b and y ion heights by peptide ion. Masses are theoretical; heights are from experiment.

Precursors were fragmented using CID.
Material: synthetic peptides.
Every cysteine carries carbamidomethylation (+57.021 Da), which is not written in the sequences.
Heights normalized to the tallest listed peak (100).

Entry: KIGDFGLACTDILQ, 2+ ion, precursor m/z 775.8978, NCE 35
242.186: I = 3 = b2+
260.160: I = 25 = y2+
373.245: I = 3 = y3+
414.235: I = 8 = b4+
488.271: I = 4 = y4+
561.303: I = 18 = b5+
589.319: I = 13 = y5+
618.325: I = 7 = b6+
646.321: I = 27 = b12++
702.863: I = 33 = b13++
731.409: I = 66 = b7+
749.350: I = 28 = y6+
802.446: I = 53 = b8+
820.387: I = 34 = y7+
933.471: I = 3 = y8+
962.476: I = 19 = b9+
990.492: I = 11 = y9+
1063.524: I = 13 = b10+
1137.561: I = 11 = y10+
1178.551: I = 17 = b11+
1252.588: I = 2 = y11+
1291.635: I = 95 = b12+
1309.609: I = 6 = y12+
1404.719: I = 100 = b13+

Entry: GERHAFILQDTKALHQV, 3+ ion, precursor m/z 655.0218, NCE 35
246.145: I = 6 = y2+
284.166: I = 2 = y5++
343.172: I = 4 = b3+
348.214: I = 3 = y6++
349.672: I = 10 = b6++
383.204: I = 10 = y3+
398.737: I = 9 = y7++
406.214: I = 28 = b7++
456.251: I = 3 = y8++
462.756: I = 33 = b8++
480.231: I = 2 = b4+
496.288: I = 3 = y4+
520.280: I = 6 = y9++
526.785: I = 18 = b9++
551.268: I = 10 = b5+
567.325: I = 15 = y5+
576.822: I = 19 = y10++
584.299: I = 30 = b10++
633.364: I = 7 = y11++
634.823: I = 14 = b11++
695.420: I = 6 = y6+
698.337: I = 17 = b6+
706.898: I = 3 = y12++
734.389: I = 9 = b13++
742.417: I = 2 = y13++
790.931: I = 26 = b14++
796.468: I = 11 = y7+
810.946: I = 3 = y14++
811.421: I = 23 = b7+
859.460: I = 100 = b15++
911.495: I = 13 = y8+
923.490: I = 5 = b16++
924.505: I = 14 = b8+
1039.553: I = 8 = y9+
1052.564: I = 3 = b9+
1152.637: I = 3 = y10+
1167.591: I = 8 = b10+

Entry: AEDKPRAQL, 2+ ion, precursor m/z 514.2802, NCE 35
201.087: I = 7 = b2+
244.153: I = 9 = y4++
316.114: I = 6 = b3+
349.185: I = 4 = b6++
356.727: I = 18 = y6++
414.240: I = 67 = y7++
444.209: I = 2 = b4+
448.733: I = 8 = b8++
478.762: I = 3 = y8++
487.299: I = 4 = y4+
584.352: I = 100 = y5+
697.363: I = 3 = b6+
712.446: I = 10 = y6+
768.400: I = 2 = b7+
827.473: I = 13 = y7+

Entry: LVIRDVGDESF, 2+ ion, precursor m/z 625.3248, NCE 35
213.160: I = 10 = b2+
253.118: I = 39 = y2+
326.244: I = 3 = b3+
382.161: I = 7 = y3+
434.748: I = 5 = b8++
462.707: I = 2 = y8++
482.345: I = 11 = b4+
497.188: I = 8 = y4+
499.269: I = 24 = b9++
519.249: I = 15 = y9++
542.785: I = 100 = b10++
554.209: I = 26 = y5+
568.783: I = 14 = y10++
597.372: I = 24 = b5+
653.278: I = 5 = y6+
696.440: I = 62 = b6+
753.462: I = 18 = b7+
768.305: I = 6 = y7+
868.489: I = 31 = b8+
924.406: I = 11 = y8+
997.531: I = 68 = b9+
1037.490: I = 25 = y9+
1084.563: I = 34 = b10+

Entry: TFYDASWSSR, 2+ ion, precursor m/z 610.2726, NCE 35
249.123: I = 21 = b2+
262.151: I = 6 = y2+
349.183: I = 13 = y3+
412.187: I = 7 = b3+
486.215: I = 11 = y8++
527.214: I = 8 = b4+
535.262: I = 17 = y4+
559.749: I = 5 = y9++
598.251: I = 13 = b5+
622.294: I = 26 = y5+
685.283: I = 7 = b6+
693.331: I = 15 = y6+
808.358: I = 30 = y7+
871.362: I = 5 = b7+
958.394: I = 4 = b8+
971.422: I = 100 = y8+
1045.426: I = 2 = b9+

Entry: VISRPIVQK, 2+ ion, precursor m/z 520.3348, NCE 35
147.113: I = 2 = y1+
213.160: I = 13 = b2+
244.166: I = 2 = y4++
275.171: I = 13 = y2+
300.192: I = 2 = b3+
333.719: I = 1 = b6++
370.742: I = 3 = y6++
374.240: I = 26 = y3+
383.253: I = 6 = b7++
414.259: I = 13 = y7++
447.282: I = 20 = b8++
456.293: I = 26 = b4+
470.801: I = 24 = y8++
487.324: I = 11 = y4+
553.346: I = 4 = b5+
584.377: I = 19 = y5+
666.430: I = 35 = b6+
740.478: I = 3 = y6+
765.498: I = 100 = b7+
827.510: I = 66 = y7+
893.557: I = 81 = b8+
940.594: I = 5 = y8+

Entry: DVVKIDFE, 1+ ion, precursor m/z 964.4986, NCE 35
295.129: I = 1 = y2+
314.171: I = 10 = b3+
442.266: I = 22 = b4+
523.240: I = 3 = y4+
555.350: I = 98 = b5+
651.335: I = 63 = y5+
670.377: I = 90 = b6+
750.403: I = 42 = y6+
817.445: I = 100 = b7+
849.472: I = 23 = y7+

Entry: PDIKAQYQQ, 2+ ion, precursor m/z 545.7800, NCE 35
213.087: I = 29 = b2+
227.637: I = 1 = b4++
275.135: I = 12 = y2+
326.171: I = 27 = b3+
327.184: I = 7 = b6++
383.198: I = 3 = y6++
408.716: I = 4 = b7++
438.198: I = 46 = y3+
439.740: I = 13 = y7++
454.266: I = 45 = b4+
472.745: I = 24 = b8++
497.254: I = 5 = y8++
525.303: I = 22 = b5+
566.257: I = 12 = y4+
637.294: I = 32 = y5+
653.362: I = 64 = b6+
765.389: I = 36 = y6+
816.425: I = 37 = b7+
878.473: I = 34 = y7+
944.484: I = 100 = b8+
993.500: I = 10 = y8+

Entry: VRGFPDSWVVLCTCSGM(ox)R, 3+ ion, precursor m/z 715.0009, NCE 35
230.637: I = 4 = b4++
313.198: I = 4 = b3+
322.154: I = 6 = y2+
364.147: I = 4 = y6++
379.176: I = 14 = y3+
380.193: I = 2 = b7++
444.162: I = 16 = y7++
460.267: I = 6 = b4+
466.208: I = 38 = y4+
473.233: I = 14 = b8++
500.704: I = 14 = y8++
522.767: I = 58 = b9++
550.238: I = 22 = y9++
557.319: I = 6 = b5+
572.301: I = 64 = b10++
599.773: I = 14 = y10++
626.238: I = 40 = y5+
628.843: I = 100 = b11++
672.346: I = 40 = b6+
692.812: I = 52 = y11++
708.858: I = 72 = b12++
727.286: I = 48 = y6+
736.328: I = 12 = y12++
759.378: I = 48 = b7+
793.842: I = 18 = y13++
839.397: I = 66 = b14++
842.368: I = 16 = y14++
882.913: I = 52 = b15++
887.317: I = 82 = y7+
911.424: I = 22 = b16++
915.902: I = 16 = y15++
944.413: I = 8 = y16++
945.458: I = 18 = b8+
984.942: I = 36 = b17++
1000.401: I = 38 = y8+
1022.464: I = 16 = y17++
1044.526: I = 22 = b9+
1099.469: I = 18 = y9+
1143.595: I = 20 = b10+
1198.538: I = 4 = y10+
1256.679: I = 10 = b11+

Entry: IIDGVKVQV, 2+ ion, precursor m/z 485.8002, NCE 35
227.175: I = 37 = b2+
342.202: I = 11 = b3+
399.224: I = 32 = b4+
427.261: I = 58 = b8++
473.308: I = 16 = y4+
498.292: I = 11 = b5+
629.398: I = 11 = y6+
725.456: I = 11 = b7+
744.425: I = 100 = y7+
853.514: I = 21 = b8+

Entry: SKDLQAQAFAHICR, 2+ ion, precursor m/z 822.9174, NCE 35
331.161: I = 10 = b3+
335.150: I = 26 = y2+
386.203: I = 3 = b7++
421.722: I = 1 = b8++
444.245: I = 12 = b4+
448.234: I = 37 = y3+
495.256: I = 6 = b9++
501.751: I = 4 = y8++
537.269: I = 10 = y9++
572.304: I = 10 = b5+
585.293: I = 83 = y4+
599.304: I = 2 = b11++
601.298: I = 4 = y10++
643.341: I = 30 = b6+
655.846: I = 3 = b12++
656.330: I = 71 = y5+
657.840: I = 51 = y11++
715.354: I = 53 = y12++
735.862: I = 1 = b13++
771.400: I = 19 = b7+
779.401: I = 12 = y13++
803.398: I = 69 = y6+
842.437: I = 14 = b8+
874.435: I = 87 = y7+
989.505: I = 27 = b9+
1002.494: I = 71 = y8+
1060.542: I = 31 = b10+
1073.531: I = 100 = y9+
1197.601: I = 26 = b11+
1201.589: I = 43 = y10+
1310.685: I = 24 = b12+
1314.674: I = 18 = y11+
1429.700: I = 10 = y12+
1470.716: I = 9 = b13+

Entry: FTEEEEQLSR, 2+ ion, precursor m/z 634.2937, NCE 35
249.123: I = 22 = b2+
262.151: I = 46 = y2+
375.235: I = 40 = y3+
378.166: I = 6 = b3+
445.714: I = 1 = y7++
503.294: I = 47 = y4+
507.209: I = 21 = b4+
510.236: I = 16 = y8++
560.759: I = 20 = y9++
761.379: I = 61 = y6+
765.294: I = 12 = b6+
890.421: I = 68 = y7+
893.352: I = 16 = b7+
1006.436: I = 32 = b8+
1019.464: I = 100 = y8+
1093.468: I = 10 = b9+
1120.512: I = 7 = y9+

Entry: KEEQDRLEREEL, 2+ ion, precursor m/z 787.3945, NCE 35
258.145: I = 2 = b2+
387.187: I = 3 = b3+
472.762: I = 14 = y7++
514.754: I = 2 = b8++
515.246: I = 2 = b4+
530.275: I = 3 = y8++
546.288: I = 32 = y4+
592.805: I = 28 = b9++
594.304: I = 32 = y9++
630.273: I = 45 = b5+
657.326: I = 29 = b10++
658.826: I = 95 = y10++
675.331: I = 9 = y5+
721.847: I = 100 = b11++
723.347: I = 22 = y11++

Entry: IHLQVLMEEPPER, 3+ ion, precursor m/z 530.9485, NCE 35
175.119: I = 2 = y1+
201.111: I = 3 = y3++
249.637: I = 34 = y4++
304.162: I = 1 = y2+
314.158: I = 2 = y5++
352.726: I = 10 = b6++
364.234: I = 1 = b3+
378.680: I = 8 = y6++
401.214: I = 11 = y3+
418.247: I = 18 = b7++
444.200: I = 20 = y7++
482.768: I = 34 = b8++
492.293: I = 5 = b4+
498.267: I = 100 = y4+
500.742: I = 7 = y8++
547.289: I = 44 = b9++
591.361: I = 20 = b5+
595.816: I = 4 = b10++
627.310: I = 22 = y5+
704.445: I = 31 = b6+
708.863: I = 3 = b12++
739.377: I = 3 = y12++
756.352: I = 21 = y6+
835.486: I = 18 = b7+
887.393: I = 12 = y7+
964.528: I = 7 = b8+
1093.571: I = 11 = b9+